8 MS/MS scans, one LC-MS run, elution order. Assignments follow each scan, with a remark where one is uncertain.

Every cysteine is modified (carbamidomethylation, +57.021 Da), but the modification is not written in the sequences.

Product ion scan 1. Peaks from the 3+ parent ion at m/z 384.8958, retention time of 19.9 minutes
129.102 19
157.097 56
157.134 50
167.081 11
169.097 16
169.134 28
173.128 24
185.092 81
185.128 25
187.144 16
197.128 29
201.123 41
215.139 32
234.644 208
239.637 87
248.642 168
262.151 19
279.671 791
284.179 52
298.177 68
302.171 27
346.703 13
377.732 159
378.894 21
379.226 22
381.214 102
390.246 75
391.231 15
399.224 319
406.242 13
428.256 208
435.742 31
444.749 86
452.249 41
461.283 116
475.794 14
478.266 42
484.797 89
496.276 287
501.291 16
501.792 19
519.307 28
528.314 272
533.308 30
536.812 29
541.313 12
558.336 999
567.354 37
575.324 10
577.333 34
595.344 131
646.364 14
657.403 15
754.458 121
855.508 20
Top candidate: PSITPVPAKSR [almost certain, 99%]
Bonds covered: 9 of 10; Measured neutral mass: 1151.666 Da
Identified fragments:
129.102 19 n/a
157.097 56 a2
157.134 50 n/a
167.081 11 b2-H2O
169.097 16 PA internal
169.134 28 PV-CO internal
173.128 24 SI-CO internal
185.092 81 b2
185.128 25 n/a
187.144 16 IT-CO internal
197.128 29 PV internal
201.123 41 SI internal
215.139 32 IT internal
234.644 208 n/a
239.637 87 n/a
248.642 168 n/a
262.151 19 y2
279.671 791 y5++
284.179 52 n/a
298.177 68 b3
302.171 27 SIT internal
346.703 13 n/a
377.732 159 y7++
378.894 21 p-H2O+++
379.226 22 p-H2O+++ isotope
381.214 102 b4-H2O
390.246 75 y3
391.231 15 n/a
399.224 319 b4
406.242 13 n/a
428.256 208 y8++
435.742 31 n/a
444.749 86 n/a
452.249 41 n/a
461.283 116 y4
475.794 14 y9-H2O++
478.266 42 b5-H2O
484.797 89 y9++
496.276 287 b5
501.291 16 n/a
501.792 19 n/a
519.307 28 y10-H2O++
528.314 272 y10++
533.308 30 n/a
536.812 29 n/a
541.313 12 y5-NH3
558.336 999 y5
567.354 37 a6
575.324 10 n/a
577.333 34 b6-H2O
595.344 131 b6
646.364 14 n/a
657.403 15 y6
754.458 121 y7
855.508 20 y8

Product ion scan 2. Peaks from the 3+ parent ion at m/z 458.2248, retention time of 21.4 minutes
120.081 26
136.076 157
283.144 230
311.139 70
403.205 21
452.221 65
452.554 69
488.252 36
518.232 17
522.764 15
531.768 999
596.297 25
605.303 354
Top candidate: YFSSRTLDNNR [almost certain, 99%]
Bonds covered: 5 of 10; Measured neutral mass: 1371.653 Da
Identified fragments:
120.081 26 imm(F)
136.076 157 imm(Y)
283.144 230 a2
311.139 70 b2
403.205 21 y3
452.221 65 p-H2O+++
452.554 69 p-NH3+++
488.252 36 y8++
518.232 17 y4
522.764 15 y9-H2O++
531.768 999 y9++
596.297 25 y10-H2O++
605.303 354 y10++

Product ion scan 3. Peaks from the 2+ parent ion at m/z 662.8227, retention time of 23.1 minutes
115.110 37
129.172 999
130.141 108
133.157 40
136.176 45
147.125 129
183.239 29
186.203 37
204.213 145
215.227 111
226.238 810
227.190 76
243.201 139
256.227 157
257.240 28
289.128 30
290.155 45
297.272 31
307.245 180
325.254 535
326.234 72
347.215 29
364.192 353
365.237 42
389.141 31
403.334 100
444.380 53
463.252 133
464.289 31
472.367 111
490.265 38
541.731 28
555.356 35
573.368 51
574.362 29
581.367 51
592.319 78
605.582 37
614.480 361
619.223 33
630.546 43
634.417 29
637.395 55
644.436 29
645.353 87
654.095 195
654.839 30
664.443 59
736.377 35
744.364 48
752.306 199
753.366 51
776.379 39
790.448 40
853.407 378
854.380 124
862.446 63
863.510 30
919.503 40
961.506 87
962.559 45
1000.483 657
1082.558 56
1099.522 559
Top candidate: PKVFTCEVCGK [about even, 60%]
Measured neutral mass: 1323.631 Da
Identified fragments:
115.110 37 n/a
129.172 999 n/a
130.141 108 n/a
133.157 40 n/a
136.176 45 n/a
147.125 129 n/a
183.239 29 n/a
186.203 37 n/a
204.213 145 n/a
215.227 111 n/a
226.238 810 n/a
227.190 76 n/a
243.201 139 n/a
256.227 157 n/a
257.240 28 n/a
289.128 30 n/a
290.155 45 n/a
297.272 31 n/a
307.245 180 n/a
325.254 535 n/a
326.234 72 n/a
347.215 29 n/a
364.192 353 n/a
365.237 42 n/a
389.141 31 n/a
403.334 100 n/a
444.380 53 n/a
463.252 133 n/a
464.289 31 n/a
472.367 111 n/a
490.265 38 n/a
541.731 28 y9-NH3++
555.356 35 n/a
573.368 51 n/a
574.362 29 n/a
581.367 51 n/a
592.319 78 n/a
605.582 37 n/a
614.480 361 n/a
619.223 33 n/a
630.546 43 n/a
634.417 29 n/a
637.395 55 n/a
644.436 29 n/a
645.353 87 n/a
654.095 195 n/a
654.839 30 n/a
664.443 59 n/a
736.377 35 n/a
744.364 48 n/a
752.306 199 y6
753.366 51 n/a
776.379 39 n/a
790.448 40 n/a
853.407 378 n/a
854.380 124 n/a
862.446 63 n/a
863.510 30 n/a
919.503 40 n/a
961.506 87 n/a
962.559 45 n/a
1000.483 657 n/a
1082.558 56 n/a
1099.522 559 n/a

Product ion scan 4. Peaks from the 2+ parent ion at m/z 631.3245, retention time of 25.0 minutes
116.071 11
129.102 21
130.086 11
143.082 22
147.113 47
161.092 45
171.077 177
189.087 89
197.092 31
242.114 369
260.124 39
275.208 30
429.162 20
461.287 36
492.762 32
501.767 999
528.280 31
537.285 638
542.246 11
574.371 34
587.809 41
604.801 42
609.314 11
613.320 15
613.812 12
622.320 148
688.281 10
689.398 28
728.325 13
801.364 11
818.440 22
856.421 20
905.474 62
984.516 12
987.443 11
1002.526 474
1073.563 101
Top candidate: STAPSEDIWKK [almost certain, 99%]
Bonds covered: 10 of 10; Measured neutral mass: 1260.634 Da
Identified fragments:
116.071 11 n/a
129.102 21 y1-H2O
130.086 11 y1-NH3
143.082 22 n/a
147.113 47 y1
161.092 45 a2
171.077 177 b2-H2O
189.087 89 b2
197.092 31 n/a
242.114 369 b3-H2O
260.124 39 b3
275.208 30 y2
429.162 20 PSED internal
461.287 36 y3
492.762 32 y8-H2O++
501.767 999 y8++
528.280 31 y9-H2O++
537.285 638 y9++
542.246 11 PSEDI internal
574.371 34 y4
587.809 41 y10++
604.801 42 n/a
609.314 11 n/a
613.320 15 n/a
613.812 12 n/a
622.320 148 p-H2O++
688.281 10 b7
689.398 28 y5
728.325 13 PSEDIW internal
801.364 11 b8
818.440 22 y6
856.421 20 n/a
905.474 62 y7
984.516 12 y8-H2O
987.443 11 b9
1002.526 474 y8
1073.563 101 y9

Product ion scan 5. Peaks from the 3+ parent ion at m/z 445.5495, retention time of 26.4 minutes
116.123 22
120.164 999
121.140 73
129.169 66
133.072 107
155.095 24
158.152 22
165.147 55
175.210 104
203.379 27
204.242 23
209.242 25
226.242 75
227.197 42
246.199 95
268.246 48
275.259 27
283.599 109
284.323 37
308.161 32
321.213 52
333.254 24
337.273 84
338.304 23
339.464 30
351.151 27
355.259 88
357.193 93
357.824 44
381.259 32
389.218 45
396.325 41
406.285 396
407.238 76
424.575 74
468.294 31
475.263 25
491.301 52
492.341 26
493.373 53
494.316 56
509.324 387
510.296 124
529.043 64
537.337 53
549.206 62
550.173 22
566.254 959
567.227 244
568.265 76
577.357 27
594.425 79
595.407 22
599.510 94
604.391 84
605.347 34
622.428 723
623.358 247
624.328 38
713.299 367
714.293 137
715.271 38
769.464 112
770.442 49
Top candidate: KPEPGLFCCAR [about even, 60%]
Measured neutral mass: 1333.627 Da
Identified fragments:
116.123 22 n/a
120.164 999 n/a
121.140 73 n/a
129.169 66 n/a
133.072 107 n/a
155.095 24 n/a
158.152 22 n/a
165.147 55 n/a
175.210 104 n/a
203.379 27 n/a
204.242 23 n/a
209.242 25 n/a
226.242 75 n/a
227.197 42 n/a
246.199 95 n/a
268.246 48 n/a
275.259 27 n/a
283.599 109 n/a
284.323 37 n/a
308.161 32 n/a
321.213 52 n/a
333.254 24 n/a
337.273 84 n/a
338.304 23 n/a
339.464 30 n/a
351.151 27 n/a
355.259 88 n/a
357.193 93 n/a
357.824 44 n/a
381.259 32 n/a
389.218 45 n/a
396.325 41 n/a
406.285 396 n/a
407.238 76 n/a
424.575 74 n/a
468.294 31 n/a
475.263 25 n/a
491.301 52 n/a
492.341 26 n/a
493.373 53 n/a
494.316 56 n/a
509.324 387 n/a
510.296 124 n/a
529.043 64 n/a
537.337 53 n/a
549.206 62 n/a
550.173 22 n/a
566.254 959 n/a
567.227 244 n/a
568.265 76 n/a
577.357 27 n/a
594.425 79 n/a
595.407 22 n/a
599.510 94 n/a
604.391 84 n/a
605.347 34 n/a
622.428 723 n/a
623.358 247 n/a
624.328 38 n/a
713.299 367 y5
714.293 137 n/a
715.271 38 n/a
769.464 112 n/a
770.442 49 n/a

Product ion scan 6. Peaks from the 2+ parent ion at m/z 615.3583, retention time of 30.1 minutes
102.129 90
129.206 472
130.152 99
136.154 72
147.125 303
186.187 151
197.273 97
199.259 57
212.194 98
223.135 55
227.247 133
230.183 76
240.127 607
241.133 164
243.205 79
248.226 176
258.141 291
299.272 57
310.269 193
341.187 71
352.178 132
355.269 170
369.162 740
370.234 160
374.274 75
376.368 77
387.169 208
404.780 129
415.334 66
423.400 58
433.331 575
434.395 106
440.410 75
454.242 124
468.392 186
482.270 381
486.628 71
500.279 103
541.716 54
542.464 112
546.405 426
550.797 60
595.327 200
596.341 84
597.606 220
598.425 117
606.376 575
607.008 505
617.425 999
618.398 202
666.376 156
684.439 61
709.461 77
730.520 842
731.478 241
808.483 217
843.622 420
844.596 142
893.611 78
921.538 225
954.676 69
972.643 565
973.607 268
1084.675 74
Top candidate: EQELLAIGKTK [about even, 60%]
Measured neutral mass: 1228.702 Da
Identified fragments: no ion series assigned

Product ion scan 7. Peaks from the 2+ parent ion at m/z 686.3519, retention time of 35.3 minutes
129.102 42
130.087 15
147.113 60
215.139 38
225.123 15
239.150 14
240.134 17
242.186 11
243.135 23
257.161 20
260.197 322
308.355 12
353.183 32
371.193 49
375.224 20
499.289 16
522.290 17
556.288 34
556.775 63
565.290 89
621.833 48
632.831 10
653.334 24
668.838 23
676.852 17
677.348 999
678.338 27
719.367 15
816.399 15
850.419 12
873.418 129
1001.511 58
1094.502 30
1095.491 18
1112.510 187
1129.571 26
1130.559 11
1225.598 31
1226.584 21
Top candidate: EIQKGYMFDIK [almost certain, 99%]
Bonds covered: 10 of 10; Measured neutral mass: 1370.689 Da
Identified fragments:
129.102 42 y1-H2O
130.087 15 y1-NH3
147.113 60 y1
215.139 38 a2
225.123 15 b2-H2O
239.150 14 n/a
240.134 17 n/a
242.186 11 y2-H2O
243.135 23 b2
257.161 20 QK internal
260.197 322 y2
308.355 12 n/a
353.183 32 b3-H2O
371.193 49 b3
375.224 20 y3
499.289 16 b4
522.290 17 y4
556.288 34 y9-H2O++
556.775 63 y9-NH3++
565.290 89 y9++
621.833 48 y10++
632.831 10 n/a
653.334 24 y5
668.838 23 n/a
676.852 17 n/a
677.348 999 p-H2O++
678.338 27 n/a
719.367 15 b6
816.399 15 y6
850.419 12 b7
873.418 129 y7
1001.511 58 y8
1094.502 30 b9-H2O
1095.491 18 b9-NH3
1112.510 187 b9
1129.571 26 y9
1130.559 11 n/a
1225.598 31 b10
1226.584 21 n/a

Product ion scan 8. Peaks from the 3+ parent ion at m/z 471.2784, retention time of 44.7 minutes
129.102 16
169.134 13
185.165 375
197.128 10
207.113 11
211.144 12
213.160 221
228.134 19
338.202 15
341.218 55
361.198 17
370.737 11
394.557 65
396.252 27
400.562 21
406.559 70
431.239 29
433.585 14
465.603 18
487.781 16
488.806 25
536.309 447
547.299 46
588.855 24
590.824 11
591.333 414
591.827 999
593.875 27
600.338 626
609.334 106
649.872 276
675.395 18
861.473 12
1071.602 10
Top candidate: LVQPLWKSVWR [almost certain, 99%]
Bonds covered: 8 of 10; Measured neutral mass: 1410.813 Da
Identified fragments:
129.102 16 n/a
169.134 13 n/a
185.165 375 a2
197.128 10 n/a
207.113 11 n/a
211.144 12 PL internal
213.160 221 b2
228.134 19 VQ internal
338.202 15 y5++
341.218 55 b3
361.198 17 y2
370.737 11 n/a
394.557 65 n/a
396.252 27 n/a
400.562 21 y9+++
406.559 70 n/a
431.239 29 y6++
433.585 14 y10+++
465.603 18 p-NH3+++
487.781 16 y7++
488.806 25 n/a
536.309 447 y8++
547.299 46 y4
588.855 24 n/a
590.824 11 n/a
591.333 414 y9-H2O++
591.827 999 y9-NH3++
593.875 27 n/a
600.338 626 y9++
609.334 106 n/a
649.872 276 y10++
675.395 18 y5
861.473 12 y6
1071.602 10 y8

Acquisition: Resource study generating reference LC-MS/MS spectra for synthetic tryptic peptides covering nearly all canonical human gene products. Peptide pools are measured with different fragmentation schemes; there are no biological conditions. Conditions of this sample: run type: standard. Acquired with HCD fragmentation. Origin: chemical peptide synthesis.